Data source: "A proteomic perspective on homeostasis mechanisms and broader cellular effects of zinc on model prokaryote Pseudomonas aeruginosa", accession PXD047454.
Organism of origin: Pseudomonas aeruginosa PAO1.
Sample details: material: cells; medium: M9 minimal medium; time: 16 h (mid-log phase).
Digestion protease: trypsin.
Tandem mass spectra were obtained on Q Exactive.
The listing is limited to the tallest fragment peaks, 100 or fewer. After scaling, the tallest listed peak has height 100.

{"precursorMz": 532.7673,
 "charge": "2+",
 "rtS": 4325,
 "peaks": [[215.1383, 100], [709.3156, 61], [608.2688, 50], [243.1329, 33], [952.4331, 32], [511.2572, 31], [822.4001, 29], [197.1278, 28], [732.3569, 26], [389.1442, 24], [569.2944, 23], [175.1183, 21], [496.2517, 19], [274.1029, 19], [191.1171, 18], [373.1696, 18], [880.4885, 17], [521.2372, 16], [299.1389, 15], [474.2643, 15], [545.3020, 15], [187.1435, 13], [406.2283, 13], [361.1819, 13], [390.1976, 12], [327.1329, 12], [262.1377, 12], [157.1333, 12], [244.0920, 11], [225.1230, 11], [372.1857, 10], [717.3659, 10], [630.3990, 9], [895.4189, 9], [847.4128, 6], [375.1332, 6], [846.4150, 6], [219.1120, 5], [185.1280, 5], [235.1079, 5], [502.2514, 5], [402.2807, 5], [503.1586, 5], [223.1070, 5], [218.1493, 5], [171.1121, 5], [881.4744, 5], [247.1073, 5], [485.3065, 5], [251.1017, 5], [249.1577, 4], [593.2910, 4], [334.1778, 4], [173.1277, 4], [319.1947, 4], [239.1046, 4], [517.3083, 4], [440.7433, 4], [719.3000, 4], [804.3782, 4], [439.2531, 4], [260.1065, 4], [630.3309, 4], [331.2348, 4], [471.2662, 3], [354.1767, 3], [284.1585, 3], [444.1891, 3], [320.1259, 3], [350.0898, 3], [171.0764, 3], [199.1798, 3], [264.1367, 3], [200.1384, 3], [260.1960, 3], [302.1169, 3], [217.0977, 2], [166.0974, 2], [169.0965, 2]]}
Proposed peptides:
1. ELLTSMQDK | almost certain
Formula: C44H77N11O17S; Precursor mass error: -1.8 ppm; Intensity explained: 39%; Neutral mass: 1063.520 Da; Residues whose order the peaks leave open: E1-L2, D8-K9
Annotation: a2 = 215.1383, b2-H2O = 225.1230, b2 = 243.1329, y2 = 262.1377, internal-TSM-H2O = 302.1169, internal-TSM = 320.1259, y3-H2O = 372.1857, y3-NH3 = 373.1696, internal-MQD = 375.1332, y3 = 390.1976, b4-H2O = 439.2531, y4 = 521.2372, y5 = 608.2688, y6 = 709.3156, y7 = 822.4001
Probable second peptide in the scan: LGYYYSTAK (2+), giving b2 = 171.1121, y2 = 218.1493, y3 = 319.1947, b3 = 334.1778, y4 = 406.2283, y5 = 569.2944, y6 = 732.3569, y7 = 895.4189, y8 = 952.4331